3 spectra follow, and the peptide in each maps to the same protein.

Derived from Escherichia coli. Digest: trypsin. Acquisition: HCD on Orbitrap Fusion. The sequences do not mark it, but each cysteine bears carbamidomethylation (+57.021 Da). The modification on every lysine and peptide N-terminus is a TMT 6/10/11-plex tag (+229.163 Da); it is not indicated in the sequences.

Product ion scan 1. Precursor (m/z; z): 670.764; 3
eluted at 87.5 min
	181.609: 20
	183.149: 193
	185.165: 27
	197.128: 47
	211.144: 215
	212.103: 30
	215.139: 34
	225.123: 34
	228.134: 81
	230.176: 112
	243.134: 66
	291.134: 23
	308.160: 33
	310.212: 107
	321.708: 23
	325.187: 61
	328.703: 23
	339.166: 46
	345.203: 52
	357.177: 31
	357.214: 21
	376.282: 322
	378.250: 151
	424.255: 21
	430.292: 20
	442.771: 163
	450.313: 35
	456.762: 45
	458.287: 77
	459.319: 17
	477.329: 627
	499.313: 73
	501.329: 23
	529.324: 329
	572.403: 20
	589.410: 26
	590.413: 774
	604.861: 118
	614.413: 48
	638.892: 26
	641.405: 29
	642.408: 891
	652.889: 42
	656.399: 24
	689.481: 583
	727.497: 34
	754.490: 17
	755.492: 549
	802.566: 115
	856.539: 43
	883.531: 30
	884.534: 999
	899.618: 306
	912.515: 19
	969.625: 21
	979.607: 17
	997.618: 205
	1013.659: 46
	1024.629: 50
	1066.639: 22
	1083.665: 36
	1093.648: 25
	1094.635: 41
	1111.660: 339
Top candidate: DLALIEINPLVITK
Conf.: 99%
Matched peaks:
	181.609: 20 unknown
	183.149: 193 int PL-CO
	185.165: 27 unknown
	197.128: 47 int IT-H2O
	211.144: 215 int PL
	212.103: 30 int NP
	215.139: 34 int IT
	225.123: 34 int IE-H2O
	228.134: 81 int IN
	230.176: 112 unknown
	243.134: 66 int IE
	291.134: 23 unknown
	308.160: 33 unknown
	310.212: 107 int PLV
	321.708: 23 unknown
	325.187: 61 int INP
	328.703: 23 unknown
	339.166: 46 int EIN-H2O
	345.203: 52 b1
	357.177: 31 int EIN
	357.214: 21 unknown
	376.282: 322 y1
	378.250: 151 unknown
	424.255: 21 int NPLV
	430.292: 20 a2
	442.771: 163 unknown
	450.313: 35 y6^2
	456.762: 45 unknown
	458.287: 77 b2
	459.319: 17 y2-H2O
	477.329: 627 y2
	499.313: 73 unknown
	501.329: 23 a3
	529.324: 329 b3
	572.403: 20 y3-H2O
	589.410: 26 unknown
	590.413: 774 y3
	604.861: 118 unknown
	614.413: 48 a4
	638.892: 26 unknown
	641.405: 29 unknown
	642.408: 891 b4
	652.889: 42 unknown
	656.399: 24 unknown
	689.481: 583 y4
	727.497: 34 a5
	754.490: 17 unknown
	755.492: 549 b5
	802.566: 115 y5
	856.539: 43 a6
	883.531: 30 unknown
	884.534: 999 b6
	899.618: 306 y6
	912.515: 19 unknown
	969.625: 21 a7
	979.607: 17 b7-H2O
	997.618: 205 b7
	1013.659: 46 y7
	1024.629: 50 unknown
	1066.639: 22 unknown
	1083.665: 36 a8
	1093.648: 25 b8-H2O
	1094.635: 41 b8-NH3
	1111.660: 339 b8

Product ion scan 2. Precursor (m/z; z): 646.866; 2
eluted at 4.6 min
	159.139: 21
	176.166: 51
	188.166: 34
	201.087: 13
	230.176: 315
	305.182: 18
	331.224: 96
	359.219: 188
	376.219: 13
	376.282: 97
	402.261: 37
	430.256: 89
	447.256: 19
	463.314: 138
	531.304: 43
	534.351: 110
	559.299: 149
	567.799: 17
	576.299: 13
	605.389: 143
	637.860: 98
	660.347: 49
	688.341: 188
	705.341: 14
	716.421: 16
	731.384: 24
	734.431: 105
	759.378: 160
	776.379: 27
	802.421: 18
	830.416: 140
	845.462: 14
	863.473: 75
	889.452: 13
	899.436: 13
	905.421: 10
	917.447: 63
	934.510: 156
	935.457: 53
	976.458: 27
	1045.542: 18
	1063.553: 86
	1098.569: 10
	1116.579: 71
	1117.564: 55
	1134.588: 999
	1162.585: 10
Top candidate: EAEEAASK
Conf.: 99%
Matched peaks:
	159.139: 21 unknown
	176.166: 51 unknown
	188.166: 34 unknown
	201.087: 13 int AE
	230.176: 315 unknown
	305.182: 18 unknown
	331.224: 96 a1
	359.219: 188 b1
	376.219: 13 unknown
	376.282: 97 y1
	402.261: 37 a2
	430.256: 89 b2
	447.256: 19 unknown
	463.314: 138 y2
	531.304: 43 a3
	534.351: 110 y3
	559.299: 149 b3
	567.799: 17 unknown
	576.299: 13 unknown
	605.389: 143 y4
	637.860: 98 parent-H2O^2
	660.347: 49 a4
	688.341: 188 b4
	705.341: 14 unknown
	716.421: 16 y5-H2O
	731.384: 24 a5
	734.431: 105 y5
	759.378: 160 b5
	776.379: 27 unknown
	802.421: 18 a6
	830.416: 140 b6
	845.462: 14 y6-H2O
	863.473: 75 y6
	889.452: 13 a7
	899.436: 13 b7-H2O
	905.421: 10 unknown
	917.447: 63 b7
	934.510: 156 y7
	935.457: 53 unknown
	976.458: 27 unknown
	1045.542: 18 unknown
	1063.553: 86 unknown
	1098.569: 10 unknown
	1116.579: 71 unknown
	1117.564: 55 unknown
	1134.588: 999 unknown
	1162.585: 10 unknown

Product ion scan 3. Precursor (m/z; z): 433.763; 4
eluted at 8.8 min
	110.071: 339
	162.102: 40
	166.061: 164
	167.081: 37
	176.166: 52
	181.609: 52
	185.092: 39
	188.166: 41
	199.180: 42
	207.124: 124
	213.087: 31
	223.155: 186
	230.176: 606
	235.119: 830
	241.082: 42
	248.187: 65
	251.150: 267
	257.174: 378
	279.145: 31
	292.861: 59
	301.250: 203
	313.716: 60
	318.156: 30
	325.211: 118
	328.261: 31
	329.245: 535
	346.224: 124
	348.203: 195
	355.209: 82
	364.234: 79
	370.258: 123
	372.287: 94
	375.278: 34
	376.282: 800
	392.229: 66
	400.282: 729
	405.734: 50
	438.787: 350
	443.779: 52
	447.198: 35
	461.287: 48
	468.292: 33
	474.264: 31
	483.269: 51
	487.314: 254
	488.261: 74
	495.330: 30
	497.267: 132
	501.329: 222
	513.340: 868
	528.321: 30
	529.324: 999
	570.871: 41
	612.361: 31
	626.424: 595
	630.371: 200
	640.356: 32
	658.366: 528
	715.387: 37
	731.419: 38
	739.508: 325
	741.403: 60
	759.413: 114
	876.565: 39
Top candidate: VAEETPHLIHK
Conf.: 99%
Matched peaks:
	110.071: 339 Imm-H
	162.102: 40 unknown
	166.061: 164 unknown
	167.081: 37 unknown
	176.166: 52 unknown
	181.609: 52 unknown
	185.092: 39 unknown
	188.166: 41 unknown
	199.180: 42 unknown
	207.124: 124 int PH-CO
	213.087: 31 unknown
	223.155: 186 int HL-CO
	230.176: 606 unknown
	235.119: 830 int PH
	241.082: 42 unknown
	248.187: 65 unknown
	251.150: 267 int HL
	257.174: 378 y2^2
	279.145: 31 unknown
	292.861: 59 y5^3
	301.250: 203 a1
	313.716: 60 y3^2
	318.156: 30 unknown
	325.211: 118 y6^3
	328.261: 31 unknown
	329.245: 535 b1
	346.224: 124 unknown
	348.203: 195 int PHL
	355.209: 82 unknown
	364.234: 79 int HLI
	370.258: 123 y4^2
	372.287: 94 a2
	375.278: 34 unknown
	376.282: 800 y1
	392.229: 66 unknown
	400.282: 729 b2
	405.734: 50 unknown
	438.787: 350 y5^2
	443.779: 52 unknown
	447.198: 35 unknown
	461.287: 48 unknown
	468.292: 33 unknown
	474.264: 31 unknown
	483.269: 51 unknown
	487.314: 254 y6^2
	488.261: 74 b7-H2O^2
	495.330: 30 y2-H2O
	497.267: 132 b7^2
	501.329: 222 a3
	513.340: 868 y2
	528.321: 30 unknown
	529.324: 999 b3
	570.871: 41 unknown
	612.361: 31 unknown
	626.424: 595 y3
	630.371: 200 a4
	640.356: 32 b4-H2O
	658.366: 528 b4
	715.387: 37 unknown
	731.419: 38 a5
	739.508: 325 y4
	741.403: 60 b5-H2O
	759.413: 114 b5
	876.565: 39 y5

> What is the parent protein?
Succinate--CoA ligase [ADP-forming] subunit beta (sucC, P0A838).

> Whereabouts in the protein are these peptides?
EAEEAASK (30-37), VAEETPHLIHK (136-146), DLALIEINPLVITK (192-205).

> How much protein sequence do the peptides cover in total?
They cover 9% of the protein, 33 of its 388 residues.